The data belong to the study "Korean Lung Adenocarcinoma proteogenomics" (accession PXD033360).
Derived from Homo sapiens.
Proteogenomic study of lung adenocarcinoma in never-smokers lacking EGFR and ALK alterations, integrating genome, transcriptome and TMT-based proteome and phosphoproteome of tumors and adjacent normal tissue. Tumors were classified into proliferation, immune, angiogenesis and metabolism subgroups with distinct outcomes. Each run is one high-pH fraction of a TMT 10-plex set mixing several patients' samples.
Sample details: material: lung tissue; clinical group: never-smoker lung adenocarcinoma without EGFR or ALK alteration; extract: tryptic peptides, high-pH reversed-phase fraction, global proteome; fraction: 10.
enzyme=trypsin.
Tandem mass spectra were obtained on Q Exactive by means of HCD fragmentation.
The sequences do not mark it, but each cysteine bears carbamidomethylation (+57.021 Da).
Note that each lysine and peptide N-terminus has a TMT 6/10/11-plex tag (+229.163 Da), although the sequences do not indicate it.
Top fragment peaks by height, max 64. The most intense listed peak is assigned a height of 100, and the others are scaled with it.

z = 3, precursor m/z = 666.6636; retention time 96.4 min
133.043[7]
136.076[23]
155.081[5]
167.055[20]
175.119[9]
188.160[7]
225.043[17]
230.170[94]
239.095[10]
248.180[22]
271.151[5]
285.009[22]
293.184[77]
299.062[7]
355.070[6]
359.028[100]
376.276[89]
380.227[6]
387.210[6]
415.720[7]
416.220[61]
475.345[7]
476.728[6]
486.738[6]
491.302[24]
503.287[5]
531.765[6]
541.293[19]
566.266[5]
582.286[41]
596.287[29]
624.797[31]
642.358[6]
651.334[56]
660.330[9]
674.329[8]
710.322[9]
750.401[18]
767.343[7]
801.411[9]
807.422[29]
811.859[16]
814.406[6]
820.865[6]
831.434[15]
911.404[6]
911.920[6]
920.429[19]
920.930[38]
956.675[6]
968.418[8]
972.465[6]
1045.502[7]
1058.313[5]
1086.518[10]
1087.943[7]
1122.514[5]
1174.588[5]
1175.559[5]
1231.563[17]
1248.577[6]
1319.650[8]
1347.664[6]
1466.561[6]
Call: LCRGDSSGEGVCDK - 0.99
Formula: C74[13C]8H138N22[15N]2O29S2; Mass error: -1.1 ppm; Matched intensity: 47%; Backbone bonds with an ion: 8 of 13; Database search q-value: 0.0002; Protein match: Melanotransferrin (MELTF, P08582); Residues: 188-201; Species: Homo sapiens
What each peak is: {"230.17": "cleaved tag", "376.28": "y1+", "416.22": "b5++", "651.33": "y3+", "624.80": "b10++", "596.29": "b9++", "807.42": "y5+", "491.30": "y2+", "750.40": "y4+", "1231.56": "b10-NH3+", "811.86": "b13++", "831.43": "b5+", "1319.65": "a11+", "674.33": "b11++", "1045.50": "b8-NH3+", "133.04": "Imm-C(cam)", "814.41": "b5-NH3+", "531.77": "b8++", "1347.66": "b11+", "642.36": "b3-NH3+", "1248.58": "b10+", "503.29": "b2+"}